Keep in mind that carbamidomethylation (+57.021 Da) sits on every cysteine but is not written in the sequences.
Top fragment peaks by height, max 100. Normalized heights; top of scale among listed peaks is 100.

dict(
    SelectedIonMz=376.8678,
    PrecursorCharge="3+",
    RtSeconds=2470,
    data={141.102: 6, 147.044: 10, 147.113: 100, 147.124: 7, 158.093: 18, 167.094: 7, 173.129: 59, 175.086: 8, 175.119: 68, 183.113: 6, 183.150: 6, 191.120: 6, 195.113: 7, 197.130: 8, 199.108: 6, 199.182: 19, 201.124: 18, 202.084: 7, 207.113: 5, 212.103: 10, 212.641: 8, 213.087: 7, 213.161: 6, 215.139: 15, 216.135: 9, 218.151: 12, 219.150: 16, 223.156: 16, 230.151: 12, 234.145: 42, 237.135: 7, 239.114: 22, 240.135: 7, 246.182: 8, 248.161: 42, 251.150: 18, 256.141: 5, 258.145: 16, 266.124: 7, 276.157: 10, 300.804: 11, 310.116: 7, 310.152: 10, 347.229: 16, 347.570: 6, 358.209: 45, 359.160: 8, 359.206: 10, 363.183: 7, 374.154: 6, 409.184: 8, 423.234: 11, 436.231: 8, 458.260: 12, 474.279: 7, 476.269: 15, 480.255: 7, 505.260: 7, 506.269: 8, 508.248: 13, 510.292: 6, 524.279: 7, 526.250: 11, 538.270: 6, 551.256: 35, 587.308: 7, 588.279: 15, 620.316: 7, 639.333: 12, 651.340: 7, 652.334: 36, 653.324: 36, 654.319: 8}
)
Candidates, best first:
1) ATHLTEELSK - near certain, 99%
Modified residues: none
Precursor mass error: -0.6 ppm
Bond coverage: 7 of 9
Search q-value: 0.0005
Source protein: Early endosome antigen 1 (Eea1, A0A8I6AIN6)
Taxon: Rattus norvegicus
Precursor neutral mass: 1127.582 Da
Peak assignments: 147.113: y1 | 234.145: y2 | 653.324: b6 | 347.229: y3 | 476.269: y4 | 458.260: y4-H2O | 423.234: b4 | 310.152: b3 | 216.135: y2-H2O | 506.269: b5-H2O | 524.279: b5 | 587.308: y5-H2O

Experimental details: The sample material stems from Rattus norvegicus. The sample: strain: Sprague-Dawley; material: liver; treatment: disulfiram; dose: 100 mg/kg body weight; medium: standard diet; time: 12 weeks. Digested with trypsin. Run on Q Exactive, fragmented with HCD.